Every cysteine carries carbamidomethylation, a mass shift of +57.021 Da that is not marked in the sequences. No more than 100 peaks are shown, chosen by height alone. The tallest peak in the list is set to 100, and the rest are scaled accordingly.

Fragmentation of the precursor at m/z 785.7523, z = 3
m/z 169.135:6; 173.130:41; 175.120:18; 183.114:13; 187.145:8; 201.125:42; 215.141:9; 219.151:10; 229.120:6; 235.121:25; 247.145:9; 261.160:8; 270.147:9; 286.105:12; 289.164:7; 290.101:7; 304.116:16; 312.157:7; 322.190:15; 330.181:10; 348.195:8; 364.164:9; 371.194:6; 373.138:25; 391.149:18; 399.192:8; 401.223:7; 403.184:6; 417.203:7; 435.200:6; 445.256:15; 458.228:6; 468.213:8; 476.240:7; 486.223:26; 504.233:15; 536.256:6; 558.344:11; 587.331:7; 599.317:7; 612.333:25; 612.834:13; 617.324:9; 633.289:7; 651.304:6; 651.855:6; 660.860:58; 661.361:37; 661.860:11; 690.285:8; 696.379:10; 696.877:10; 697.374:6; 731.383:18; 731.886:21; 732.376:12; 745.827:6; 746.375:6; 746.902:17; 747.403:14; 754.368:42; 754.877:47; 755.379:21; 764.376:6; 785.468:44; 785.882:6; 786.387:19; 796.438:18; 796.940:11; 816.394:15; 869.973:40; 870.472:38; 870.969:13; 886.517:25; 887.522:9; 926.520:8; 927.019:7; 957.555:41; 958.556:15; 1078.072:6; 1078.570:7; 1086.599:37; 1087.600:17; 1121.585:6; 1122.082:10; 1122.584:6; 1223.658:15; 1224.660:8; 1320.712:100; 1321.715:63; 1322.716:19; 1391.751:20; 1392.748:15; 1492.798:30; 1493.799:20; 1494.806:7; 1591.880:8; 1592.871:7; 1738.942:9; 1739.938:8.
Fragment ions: y1+ (175.120); y2+ (289.164); y4+ (445.256); y5+ (558.344); y9+ (886.517); y10+ (957.555); y11+ (1086.599); y12+ (1223.658); y12++ (612.333); y13+ (1320.712); y13++ (660.860); y14+ (1391.751); y14++ (696.379); y15+ (1492.798); y15++ (746.902); y16+ (1591.880); y16++ (796.438); y17+ (1738.942); y17++ (869.973); y18++ (926.520); y21++ (1078.072); y22++ (1121.585); b2+ (201.125); b4+ (403.184); b5+ (504.233); b6+ (617.324); y13-H2O++ (651.855); b2-H2O+ (183.114); b3-H2O+ (270.147); b5-H2O+ (486.223); b7-H2O+ (746.375); a2+ (173.130); a5+ (476.240); TI-CO internal (187.145); TI internal (215.141); FV-CO internal (219.151); PH internal (235.121); FV internal (247.145); IF internal (261.160); SDT-H2O internal (286.105); SSD internal (290.101); SDT internal (304.116); FVT-H2O internal (330.181); FVT internal (348.195); PHE internal (364.164); SSDT internal (391.149); SDTI internal (417.203); APHE internal (435.200); y12++ 13C (612.834); y13++ 13C (661.361); y13++ 13C2 (661.860); y14++ 13C (696.877); y14++ 13C2 (697.374); y15++ 13C (747.403); y16++ 13C (796.940); y17++ 13C (870.472); y17++ 13C2 (870.969); y9+ 13C (887.522); y18++ 13C (927.019); y10+ 13C (958.556); y21++ 13C (1078.570); y11+ 13C (1087.600); y22++ 13C (1122.082); y22++ 13C2 (1122.584); y12+ 13C (1224.660); y13+ 13C (1321.715); y13+ 13C2 (1322.716); y14+ 13C (1392.748); y15+ 13C (1493.799); y15+ 13C2 (1494.806); y16+ 13C (1592.871); y17+ 13C (1739.938)
Proposed peptide: ISSDTIFVTAPHEATGGIIGVNR
Estimated confidence: 99%
Molecular formula: C103H167N29O34
Monoisotopic mass: 2354.2230 Da
Mass error: +5.1 ppm
Matched intensity: 76%
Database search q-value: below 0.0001
Residues whose order the peaks leave open: S3-D4, T15-I18, G20-V21

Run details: Taxonomy: Bombyx mori. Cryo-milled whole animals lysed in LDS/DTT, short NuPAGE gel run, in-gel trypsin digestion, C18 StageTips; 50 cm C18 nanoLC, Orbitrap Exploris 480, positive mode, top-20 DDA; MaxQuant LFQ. Sample details: material: whole animal; time: egg, freshly laid (white); stage: egg. Peptides were generated by digestion with trypsin. These are HCD spectra acquired on Orbitrap Exploris 480.